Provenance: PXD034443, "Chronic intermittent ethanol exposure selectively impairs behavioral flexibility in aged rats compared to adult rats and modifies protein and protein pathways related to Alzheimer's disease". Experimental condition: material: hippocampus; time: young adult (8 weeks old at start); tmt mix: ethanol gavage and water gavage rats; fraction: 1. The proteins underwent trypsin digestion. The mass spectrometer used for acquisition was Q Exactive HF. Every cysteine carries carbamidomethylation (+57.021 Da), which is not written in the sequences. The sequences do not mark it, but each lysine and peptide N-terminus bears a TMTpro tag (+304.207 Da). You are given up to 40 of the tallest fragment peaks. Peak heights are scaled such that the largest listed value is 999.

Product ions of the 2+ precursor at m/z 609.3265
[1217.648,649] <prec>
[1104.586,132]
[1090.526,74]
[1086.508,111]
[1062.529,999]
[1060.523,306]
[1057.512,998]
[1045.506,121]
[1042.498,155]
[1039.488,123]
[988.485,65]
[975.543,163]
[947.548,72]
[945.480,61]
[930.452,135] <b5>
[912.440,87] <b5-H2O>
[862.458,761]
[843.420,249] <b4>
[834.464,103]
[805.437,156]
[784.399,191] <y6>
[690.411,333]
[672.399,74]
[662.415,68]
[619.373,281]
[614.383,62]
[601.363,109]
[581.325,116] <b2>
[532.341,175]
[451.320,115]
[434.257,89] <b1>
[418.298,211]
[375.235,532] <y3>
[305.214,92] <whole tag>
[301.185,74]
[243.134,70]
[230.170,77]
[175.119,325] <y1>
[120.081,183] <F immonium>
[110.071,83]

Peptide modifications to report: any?
None to report.

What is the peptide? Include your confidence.
EFFDSIR
Confidence: 0.98
Other possibilities: nothing close

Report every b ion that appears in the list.
b1, b2, b4 and b5.

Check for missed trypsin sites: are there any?
Missed cleavages: none.